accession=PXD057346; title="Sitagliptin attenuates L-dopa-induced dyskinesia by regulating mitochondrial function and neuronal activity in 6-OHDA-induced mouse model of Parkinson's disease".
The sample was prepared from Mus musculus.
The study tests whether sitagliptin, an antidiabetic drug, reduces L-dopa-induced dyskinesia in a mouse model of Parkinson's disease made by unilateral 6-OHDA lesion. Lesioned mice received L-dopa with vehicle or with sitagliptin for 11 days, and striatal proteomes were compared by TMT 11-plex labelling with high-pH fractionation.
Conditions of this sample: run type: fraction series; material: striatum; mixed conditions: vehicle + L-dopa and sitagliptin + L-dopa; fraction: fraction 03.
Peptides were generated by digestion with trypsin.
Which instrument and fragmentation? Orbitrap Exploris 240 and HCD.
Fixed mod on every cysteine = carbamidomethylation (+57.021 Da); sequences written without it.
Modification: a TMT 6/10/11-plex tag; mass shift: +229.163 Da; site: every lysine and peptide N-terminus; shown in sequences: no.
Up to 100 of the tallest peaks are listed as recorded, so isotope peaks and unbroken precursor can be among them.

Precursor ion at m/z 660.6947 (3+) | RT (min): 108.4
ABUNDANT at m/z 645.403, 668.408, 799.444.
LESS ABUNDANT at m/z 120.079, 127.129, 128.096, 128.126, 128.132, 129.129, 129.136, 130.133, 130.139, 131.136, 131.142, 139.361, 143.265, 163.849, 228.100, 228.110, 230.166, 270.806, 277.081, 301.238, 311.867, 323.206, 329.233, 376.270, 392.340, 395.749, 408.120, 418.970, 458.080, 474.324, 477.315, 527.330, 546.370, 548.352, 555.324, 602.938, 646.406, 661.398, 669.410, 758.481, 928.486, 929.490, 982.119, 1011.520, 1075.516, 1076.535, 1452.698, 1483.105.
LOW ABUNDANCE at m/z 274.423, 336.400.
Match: VPELMEM[Oxidation]FLPATK (99%)
Modifications: oxidation on M7
Calculated monoisotopic mass: 1979.0877 Da
Mass error: -12.8 ppm
Intensity explained: 80%
Backbone bonds with an ion: 11 of 12
From protein: AP-1 complex subunit gamma-1 (Ap1g1, P22892)
Location: 168-180
Protein's organism: Mus musculus
Residues the ladder does not order: P2-E3
Ion assignments: {"120.079": "F immonium", "127.129": "tag reporter", "128.126": "tag reporter", "128.132": "tag reporter", "129.129": "tag reporter", "129.136": "tag reporter", "130.133": "tag reporter", "130.139": "tag reporter", "131.136": "tag reporter", "131.142": "tag reporter", "230.166": "whole tag", "277.081": "int. EM[Oxidation]", "301.238": "a(1)", "323.206": "y(4)^2", "329.233": "b(1)", "376.270": "y(1)", "408.120": "int. MEM[Oxidation]", "477.315": "y(2)", "527.330": "a(3)", "548.352": "y(3)", "555.324": "b(3)", "645.403": "y(4)", "646.406": "y(4) 13C", "668.408": "b(4)", "669.410": "b(4) 13C", "758.481": "y(5)", "799.444": "b(5)", "928.486": "b(6)", "929.490": "b(6) 13C", "1011.520": "b(7)-64", "1075.516": "b(7)"}